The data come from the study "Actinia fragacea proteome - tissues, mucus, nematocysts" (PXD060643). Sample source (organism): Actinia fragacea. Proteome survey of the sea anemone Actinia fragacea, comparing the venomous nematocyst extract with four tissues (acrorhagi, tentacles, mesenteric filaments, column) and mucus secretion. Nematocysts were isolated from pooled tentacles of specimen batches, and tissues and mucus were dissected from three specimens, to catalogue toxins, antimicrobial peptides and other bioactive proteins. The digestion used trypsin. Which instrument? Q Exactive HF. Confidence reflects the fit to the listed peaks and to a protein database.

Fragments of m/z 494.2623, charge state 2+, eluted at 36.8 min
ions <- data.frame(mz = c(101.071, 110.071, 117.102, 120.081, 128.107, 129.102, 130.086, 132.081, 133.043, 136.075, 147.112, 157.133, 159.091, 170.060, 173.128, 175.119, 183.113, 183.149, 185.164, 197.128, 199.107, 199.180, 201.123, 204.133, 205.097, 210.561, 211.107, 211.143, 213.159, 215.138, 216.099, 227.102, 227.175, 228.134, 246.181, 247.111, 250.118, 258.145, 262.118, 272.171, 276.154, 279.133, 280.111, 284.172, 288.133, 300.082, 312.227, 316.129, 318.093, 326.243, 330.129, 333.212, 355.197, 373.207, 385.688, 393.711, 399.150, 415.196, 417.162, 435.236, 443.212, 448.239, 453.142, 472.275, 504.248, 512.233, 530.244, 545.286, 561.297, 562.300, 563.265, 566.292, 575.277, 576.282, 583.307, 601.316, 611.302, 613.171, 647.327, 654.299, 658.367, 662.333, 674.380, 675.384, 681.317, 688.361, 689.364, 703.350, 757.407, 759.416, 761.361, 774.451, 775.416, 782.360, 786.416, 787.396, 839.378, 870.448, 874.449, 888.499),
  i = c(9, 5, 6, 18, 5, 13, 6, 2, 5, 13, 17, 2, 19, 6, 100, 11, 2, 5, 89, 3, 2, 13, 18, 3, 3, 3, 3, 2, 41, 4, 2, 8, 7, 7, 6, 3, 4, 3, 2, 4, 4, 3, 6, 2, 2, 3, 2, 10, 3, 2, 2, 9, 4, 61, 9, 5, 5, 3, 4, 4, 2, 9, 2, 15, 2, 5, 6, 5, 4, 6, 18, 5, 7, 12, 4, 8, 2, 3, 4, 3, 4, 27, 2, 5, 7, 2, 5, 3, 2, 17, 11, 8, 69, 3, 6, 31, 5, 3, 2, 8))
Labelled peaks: {"a2": 173.128, "y3": 373.207, "y6": 787.396, "immonium W": 159.091, "b2": 201.123, "y1": 147.112, "y4": 472.275, "y1-H2O": 129.102, "y6-NH3++": 385.688, "y5": 601.316, "y1-NH3": 130.086, "y5-H2O": 583.307, "y3-H2O": 355.197, "y2": 276.154, "internal VWE": 415.196, "y2-H2O": 258.145, "b2-H2O": 183.113}
Possible peptides:
1. TVWEVPEK [99%]
Modified residues: none; Calculated monoisotopic mass: 986.5073 Da; Share of listed intensity explained: 33%; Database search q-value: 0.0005; Precursor neutral mass: 986.510 Da
Looks chimeric with: VILVDDSVK, charge 2, m/z 494.29; its peaks: b2 213.159, y2 246.181, b3 326.243, y3 333.212, y4 448.239, y5 563.265, y6 662.333, y7 775.416, y8 888.499